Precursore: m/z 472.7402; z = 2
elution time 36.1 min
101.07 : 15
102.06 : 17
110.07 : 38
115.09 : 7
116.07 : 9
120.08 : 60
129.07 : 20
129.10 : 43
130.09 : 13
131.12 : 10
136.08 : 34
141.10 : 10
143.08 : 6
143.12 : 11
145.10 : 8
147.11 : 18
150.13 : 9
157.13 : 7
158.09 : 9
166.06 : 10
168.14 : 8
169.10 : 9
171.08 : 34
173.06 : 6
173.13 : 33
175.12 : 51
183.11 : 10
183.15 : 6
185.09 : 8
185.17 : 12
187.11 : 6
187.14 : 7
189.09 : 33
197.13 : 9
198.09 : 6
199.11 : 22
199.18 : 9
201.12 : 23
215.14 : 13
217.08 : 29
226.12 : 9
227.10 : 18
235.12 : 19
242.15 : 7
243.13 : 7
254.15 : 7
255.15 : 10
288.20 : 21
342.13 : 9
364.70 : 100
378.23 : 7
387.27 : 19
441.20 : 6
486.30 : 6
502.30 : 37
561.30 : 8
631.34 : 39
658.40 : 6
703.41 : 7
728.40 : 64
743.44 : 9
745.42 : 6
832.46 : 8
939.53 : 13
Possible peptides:
1. TDPEDVIR: 99%
Modifications: none
Molecular formula: C39H65N11O16
Intensity explained: 38%
Bonds covered: 6 of 7
Measured neutral mass: 943.466 Da
Fragment matches: {"175.12": "y1", "288.20": "y2", "387.27": "y3", "502.30": "y4", "631.34": "y5", "728.40": "y6", "364.70": "y6^2", "217.08": "b2", "158.09": "y1-NH3", "189.09": "a2", "342.13": "int DPE", "441.20": "int PEDV", "102.06": "imm. E"}

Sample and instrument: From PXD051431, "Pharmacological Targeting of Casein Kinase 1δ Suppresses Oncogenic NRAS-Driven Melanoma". Species sampled: Homo sapiens. The study asks how oncogenic NRAS Q61 mutants are stabilised in melanoma and identifies CK1δ and the deubiquitinase USP46 as regulators. Tandem affinity purification coupled to mass spectrometry was used to find interactors of FLAG-S-tagged NRAS Q61R and USP46, compared with an empty vector control, in melanoma cells. Conditions of this sample: strain: SK-MEL-103; material: cells; treatment: bait: FLAG-S-NRAS Q61R; extract: tandem affinity purification (anti-FLAG then S-protein). The protein sample was treated with trypsin for digestion. MS/MS on Q Exactive, fragmentation by HCD.